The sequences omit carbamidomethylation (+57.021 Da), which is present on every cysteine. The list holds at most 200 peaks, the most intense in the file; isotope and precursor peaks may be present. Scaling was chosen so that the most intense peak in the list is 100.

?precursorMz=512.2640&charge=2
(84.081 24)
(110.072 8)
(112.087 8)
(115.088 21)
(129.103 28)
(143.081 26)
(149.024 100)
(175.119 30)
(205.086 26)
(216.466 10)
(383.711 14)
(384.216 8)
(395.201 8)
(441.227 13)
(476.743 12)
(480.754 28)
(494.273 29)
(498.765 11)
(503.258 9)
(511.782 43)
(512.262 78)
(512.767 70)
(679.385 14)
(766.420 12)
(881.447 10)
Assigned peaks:
mz,ion
512.262,parent++
512.767,parent++ 13C
175.119,y1
494.273,y4
143.081,b2
84.081,K-NH3 immonium
115.088,a2
383.711,y7++
679.385,y6
441.227,y8++
476.743,y9++
766.420,y7
881.447,y8
503.258,parent-H2O++
384.216,y7++ 13C
395.201,y3
112.087,R-NH3 immonium
ID: AADSGKVYGR - 0.99
Modifications: none
Theoretical neutral mass: 1022.5145 Da
Taxon: Frankia alni
Order not shown by the fragments: G5-K6, Y8-G9

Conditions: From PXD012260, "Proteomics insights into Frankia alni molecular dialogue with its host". Organism(s): Frankia alni ACN14a. The sample: strain: ACN14a. For digestion, trypsin was used. Run on Q Exactive.